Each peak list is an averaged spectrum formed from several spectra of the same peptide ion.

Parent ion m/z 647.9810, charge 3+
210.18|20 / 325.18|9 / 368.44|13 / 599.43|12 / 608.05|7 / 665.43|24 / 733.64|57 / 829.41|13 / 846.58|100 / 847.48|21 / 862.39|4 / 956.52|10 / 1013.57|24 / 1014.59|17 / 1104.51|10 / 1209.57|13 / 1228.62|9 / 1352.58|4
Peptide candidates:
- YSPELDSHGQYSL(+6.02)PASGK (prob. 0.90)
Chemical formula: C79[13C]6H126N22O30
Theoretical neutral mass: 1940.9211 Da
Matched intensity: 64%
Explained peaks:
- 665.43: y7
- 956.52: y9
- 1013.57: y10
- 1352.58: y13
- 733.64: y14(2+)
- 846.58: y16(2+)
- 1014.59: y10 iso1

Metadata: The sample was taken from Escherichia coli. The spectra were recorded with HCD fragmentation. Fragment m/z values are accurate only to about 0.5.